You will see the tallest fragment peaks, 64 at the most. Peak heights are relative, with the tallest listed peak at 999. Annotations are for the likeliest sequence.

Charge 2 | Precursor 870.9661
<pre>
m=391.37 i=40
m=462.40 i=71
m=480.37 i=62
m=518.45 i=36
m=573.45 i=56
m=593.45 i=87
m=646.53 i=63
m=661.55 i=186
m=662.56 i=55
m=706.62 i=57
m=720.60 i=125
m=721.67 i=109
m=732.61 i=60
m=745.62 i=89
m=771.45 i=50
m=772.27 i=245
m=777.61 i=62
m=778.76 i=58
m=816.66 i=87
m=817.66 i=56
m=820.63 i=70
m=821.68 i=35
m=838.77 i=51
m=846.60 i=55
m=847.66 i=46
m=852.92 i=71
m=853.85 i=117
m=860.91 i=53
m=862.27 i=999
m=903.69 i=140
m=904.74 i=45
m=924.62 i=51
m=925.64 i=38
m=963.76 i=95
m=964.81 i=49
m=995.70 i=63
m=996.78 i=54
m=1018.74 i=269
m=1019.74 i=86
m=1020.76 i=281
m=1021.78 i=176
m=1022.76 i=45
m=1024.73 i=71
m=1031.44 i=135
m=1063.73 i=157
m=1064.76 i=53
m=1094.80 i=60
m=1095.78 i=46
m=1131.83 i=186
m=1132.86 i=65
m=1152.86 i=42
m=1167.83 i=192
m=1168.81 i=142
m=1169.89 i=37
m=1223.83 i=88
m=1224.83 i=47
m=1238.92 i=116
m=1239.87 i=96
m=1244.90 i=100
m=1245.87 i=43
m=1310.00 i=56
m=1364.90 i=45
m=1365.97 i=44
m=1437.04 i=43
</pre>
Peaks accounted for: 862.27 -> p-H2O(2+); 1018.74 -> y9; 1131.83 -> y10; 661.55 -> y5; 1063.73 -> b11-NH3; 903.69 -> y8; 1244.90 -> y11; 593.45 -> b6-NH3; 1019.74 -> y9 M+1; 820.63 -> b8-H2O; 1132.86 -> y10 M+1; 480.37 -> b5-NH3; 732.61 -> y6; 706.62 -> b7-NH3; 662.56 -> y5 M+1; 846.60 -> y7; 1064.76 -> b11-NH3 M+1; 838.77 -> b8; 904.74 -> y8 M+1; 1245.87 -> y11 M+1; 1437.04 -> b14-NH3
Sequences that fit:
#1 QPVTALIDGNAPEFLR	very likely, 90%
Molecular formula: C78H125N21O24
Theoretical neutral mass: 1739.9206 Da
Error: -1.7 ppm
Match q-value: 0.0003
Precursor neutral mass: 1739.918 Da
Stretches of unproven order: Q1-A5, P12-R16

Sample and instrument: The origin of the sample is Selaginella moellendorffii. Sample details: run type: fraction series; material: green tissue; extract: native protein extract, size exclusion chromatography; fraction: SEC fraction 05. The protease used was trypsin. Mass spectrometer: Orbitrap Fusion Lumos. MS2 resolution: low (0.5 m/z tolerance).